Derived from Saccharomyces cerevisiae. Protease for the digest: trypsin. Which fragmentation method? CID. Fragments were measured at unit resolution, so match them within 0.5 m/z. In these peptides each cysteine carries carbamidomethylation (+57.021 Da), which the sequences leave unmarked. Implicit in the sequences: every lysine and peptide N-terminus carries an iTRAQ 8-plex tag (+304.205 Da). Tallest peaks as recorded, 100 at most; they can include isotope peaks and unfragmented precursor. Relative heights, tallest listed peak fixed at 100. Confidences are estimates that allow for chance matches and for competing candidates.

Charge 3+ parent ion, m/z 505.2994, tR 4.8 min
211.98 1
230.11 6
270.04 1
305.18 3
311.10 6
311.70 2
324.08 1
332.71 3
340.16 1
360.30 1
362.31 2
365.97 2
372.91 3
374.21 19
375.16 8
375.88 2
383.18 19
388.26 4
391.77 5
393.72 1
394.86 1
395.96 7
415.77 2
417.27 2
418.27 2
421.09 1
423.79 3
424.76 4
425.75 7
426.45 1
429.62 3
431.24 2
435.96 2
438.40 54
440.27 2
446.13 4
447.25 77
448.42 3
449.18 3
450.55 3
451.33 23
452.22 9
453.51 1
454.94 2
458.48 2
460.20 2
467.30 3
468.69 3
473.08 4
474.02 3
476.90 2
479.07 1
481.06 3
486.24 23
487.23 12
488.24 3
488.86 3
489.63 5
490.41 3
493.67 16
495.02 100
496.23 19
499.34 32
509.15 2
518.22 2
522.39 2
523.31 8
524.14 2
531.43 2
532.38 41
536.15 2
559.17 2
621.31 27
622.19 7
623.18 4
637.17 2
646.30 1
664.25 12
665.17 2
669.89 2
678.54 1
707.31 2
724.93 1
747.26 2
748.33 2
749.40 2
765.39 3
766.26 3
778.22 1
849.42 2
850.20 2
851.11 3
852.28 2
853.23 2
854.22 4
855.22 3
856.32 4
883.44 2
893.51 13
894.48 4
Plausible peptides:
#1 GSSQTQLGK, 99%
Modified residues: only the fixed ones; Theoretical neutral mass: 1512.8721 Da; Precursor error: +2.8 ppm; Matched intensity: 63%; Bond coverage: 5 of 8; From protein: [PIN+] prion protein RNQ1 (RNQ1, P25367)
Labelled peaks:
451.33 → y1
621.31 → y3
425.75 → y5++
362.31 → b1
664.25 → b4
765.39 → b5
383.18 → b5++
893.51 → b6
447.25 → b6++
532.38 → b8++
374.21 → b5-H2O++
438.40 → b6-H2O++
495.02 → b7-H2O++
523.31 → b8-H2O++
499.34 → precursor-H2O+++
452.22 → y1 iso1
622.19 → y3 iso1
665.17 → b4 iso1
894.48 → b6 iso1